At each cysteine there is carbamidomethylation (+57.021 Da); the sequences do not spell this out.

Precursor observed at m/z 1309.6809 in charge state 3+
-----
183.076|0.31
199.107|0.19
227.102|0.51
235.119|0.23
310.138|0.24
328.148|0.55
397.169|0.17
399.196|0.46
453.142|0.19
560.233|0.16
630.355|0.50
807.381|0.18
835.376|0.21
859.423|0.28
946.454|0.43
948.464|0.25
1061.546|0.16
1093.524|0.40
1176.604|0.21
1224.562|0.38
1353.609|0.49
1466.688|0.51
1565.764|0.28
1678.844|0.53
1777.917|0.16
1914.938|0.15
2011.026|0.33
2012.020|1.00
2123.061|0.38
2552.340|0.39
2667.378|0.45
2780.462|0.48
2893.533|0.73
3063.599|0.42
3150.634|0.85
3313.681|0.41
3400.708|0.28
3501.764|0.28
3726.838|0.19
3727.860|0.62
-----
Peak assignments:
mz,ion
183.076,b2-NH3
199.107,internal PE-CO
227.102,internal PE
235.119,internal PH
310.138,internal PET-H2O
328.148,internal PET
630.355,y6
859.423,y9
946.454,y10
1061.546,y20-H2O^2
1093.524,y11
1176.604,y22^2
1224.562,y12
1353.609,y13
1466.688,y14
1565.764,y15
1678.844,y16
1777.917,y17
1914.938,y18
2012.020,y19
2123.061,y20-NH3
2552.340,y24
2667.378,y25
2780.462,y26
2893.533,y27
3063.599,y29
3150.634,y30
3501.764,y33
3727.860,y35
Likeliest peptide: AQPETSYSGLLIDSLVLQPHVLVLEMFSGGDAAALER - confident
Mods: none; Calculated mass: 3926.0136 Da; Cleavages seen: 21 of 36; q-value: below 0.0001; From protein: Laminin subunit beta-2 (Lamb2, Q61292); Measured neutral mass: 3926.021 Da; Residues whose order the peaks leave open: A1-Q2, P3-E4, T5-Y7, G9-L10, S14-L15, V16-Q18, G29-D31, A32-R37

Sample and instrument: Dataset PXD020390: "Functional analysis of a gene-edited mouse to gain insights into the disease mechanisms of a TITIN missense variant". The biological material was derived from Mus musculus. Sample details: material: heart. Peptides were produced with trypsin as the protease. The spectra were recorded on Q Exactive.